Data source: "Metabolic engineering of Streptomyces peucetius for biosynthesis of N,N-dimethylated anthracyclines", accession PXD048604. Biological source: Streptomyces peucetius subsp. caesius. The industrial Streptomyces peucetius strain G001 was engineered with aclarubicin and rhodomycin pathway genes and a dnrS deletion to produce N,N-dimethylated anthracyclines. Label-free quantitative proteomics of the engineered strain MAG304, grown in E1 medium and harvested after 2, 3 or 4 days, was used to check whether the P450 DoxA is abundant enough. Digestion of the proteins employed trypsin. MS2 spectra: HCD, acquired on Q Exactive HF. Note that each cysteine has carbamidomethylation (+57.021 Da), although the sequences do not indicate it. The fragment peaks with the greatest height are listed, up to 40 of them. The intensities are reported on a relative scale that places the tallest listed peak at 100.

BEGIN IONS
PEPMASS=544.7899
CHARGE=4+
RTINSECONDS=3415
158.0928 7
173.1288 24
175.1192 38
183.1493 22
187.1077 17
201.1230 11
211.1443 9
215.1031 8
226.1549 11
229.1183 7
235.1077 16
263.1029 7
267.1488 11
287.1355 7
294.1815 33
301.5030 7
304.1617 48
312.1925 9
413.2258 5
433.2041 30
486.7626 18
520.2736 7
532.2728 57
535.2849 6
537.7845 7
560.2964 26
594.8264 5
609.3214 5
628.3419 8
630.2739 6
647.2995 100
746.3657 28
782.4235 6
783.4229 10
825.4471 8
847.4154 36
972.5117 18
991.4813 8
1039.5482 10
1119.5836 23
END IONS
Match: KPKENLDFFPLTVDVEER - 0.50; KPKDQLDFFPLTVDVEER - 0.45
The evidence is split between these peptides.
Fragment assignments, assuming the first:
y1: 175.1192
y2: 304.1617
y3: 433.2041
y4: 532.2728
y5: 647.2995
y6: 746.3657
y7: 847.4154
b2: 226.1549
b7: 825.4471
b7++: 413.2258
b8: 972.5117
b8++: 486.7626
b9: 1119.5836
b9++: 560.2964
y1-NH3: 158.0928
y2-NH3: 287.1355
y5-NH3: 630.2739
y9-H2O: 1039.5482
y9-H2O++: 520.2736
internal TV-CO: 173.1288
internal PL-CO: 183.1493
internal VD-CO: 187.1077
internal TV: 201.1230
internal PL: 211.1443
internal VD: 215.1031
internal LD: 229.1183
internal DF-CO: 235.1077
internal DF: 263.1029
internal PLT-H2O: 294.1815
internal PLT: 312.1925